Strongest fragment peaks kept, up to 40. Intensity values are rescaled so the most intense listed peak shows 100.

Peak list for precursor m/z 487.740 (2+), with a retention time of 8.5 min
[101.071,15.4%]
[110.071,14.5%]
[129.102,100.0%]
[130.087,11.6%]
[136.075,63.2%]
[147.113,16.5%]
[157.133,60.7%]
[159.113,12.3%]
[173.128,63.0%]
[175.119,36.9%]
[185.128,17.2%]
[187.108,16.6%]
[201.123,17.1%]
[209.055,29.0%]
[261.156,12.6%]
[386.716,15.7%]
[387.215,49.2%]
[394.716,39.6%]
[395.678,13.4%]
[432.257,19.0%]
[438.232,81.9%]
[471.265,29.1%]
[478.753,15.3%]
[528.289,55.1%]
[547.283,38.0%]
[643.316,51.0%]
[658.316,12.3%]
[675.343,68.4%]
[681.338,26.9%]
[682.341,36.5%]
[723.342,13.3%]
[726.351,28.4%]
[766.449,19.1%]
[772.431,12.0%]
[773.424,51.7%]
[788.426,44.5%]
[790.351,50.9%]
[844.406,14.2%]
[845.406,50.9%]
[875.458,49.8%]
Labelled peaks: 101.071 -> imm. Q, 157.133 -> a2+, 185.128 -> b2+, 395.678 -> y7++, 471.265 -> y4+, 528.289 -> y5+, 643.316 -> y6+, 726.351 -> y7-CH4SO+, 790.351 -> y7+
ID: AIM[+15.9949]DGPARQ [almost certain]
Mods: oxidation on M3
Molecular formula: C39H67N13O14S
Share of listed intensity explained: 23%
Backbone bonds with an ion: 4 of 8
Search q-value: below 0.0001
Neutral mass: 973.465 Da
Residues the ladder does not order: A1-I2, P6-Q9

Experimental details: Biological source: Akkermansia muciniphila ATCC BAA-835. The enzyme used for digestion was trypsin. Acquisition: HCD on Orbitrap Exploris 480.